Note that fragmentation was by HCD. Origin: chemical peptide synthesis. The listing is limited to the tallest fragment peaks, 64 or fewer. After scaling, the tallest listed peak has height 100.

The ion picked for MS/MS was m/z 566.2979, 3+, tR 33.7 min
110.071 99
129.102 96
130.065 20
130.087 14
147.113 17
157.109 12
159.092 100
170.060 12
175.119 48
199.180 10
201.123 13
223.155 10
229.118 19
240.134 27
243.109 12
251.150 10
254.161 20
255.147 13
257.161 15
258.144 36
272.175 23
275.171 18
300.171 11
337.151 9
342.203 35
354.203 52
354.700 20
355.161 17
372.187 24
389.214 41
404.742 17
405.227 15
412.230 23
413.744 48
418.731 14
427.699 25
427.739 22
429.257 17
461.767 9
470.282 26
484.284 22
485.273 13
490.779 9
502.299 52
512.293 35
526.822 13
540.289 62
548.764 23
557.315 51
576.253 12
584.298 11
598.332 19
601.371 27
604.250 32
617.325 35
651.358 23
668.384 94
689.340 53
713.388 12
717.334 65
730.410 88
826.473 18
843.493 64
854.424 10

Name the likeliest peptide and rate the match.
{"RAEC(cam)SIHLEVIVDR": "high"}

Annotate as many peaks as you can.
110.071 H immonium, 730.410 y(6), 717.334 b(6), 843.493 y(7), 689.340 a(6), 502.299 y(4), 175.119 y(1), 389.214 y(3), 342.203 internal-LEV, 604.250 b(5), 601.371 y(5), 427.699 b(7)(2+), 372.187 y(3)-NH3, 548.764 b(9)(2+), 484.284 y(4)-H2O, 826.473 y(7)-NH3, 485.273 y(4)-NH3, 713.388 y(6)-NH3, 576.253 a(5), 157.109 y(1)-H2O, 490.779 y(8)(2+)
Likely co-fragmented peptide: RPTGQKWLLDLNQK (3+, m/z 566.32): 147.113 y(1), 254.161 b(2), 275.171 y(2), 412.230 b(4), 540.289 b(5), 617.325 y(5), 668.384 b(6)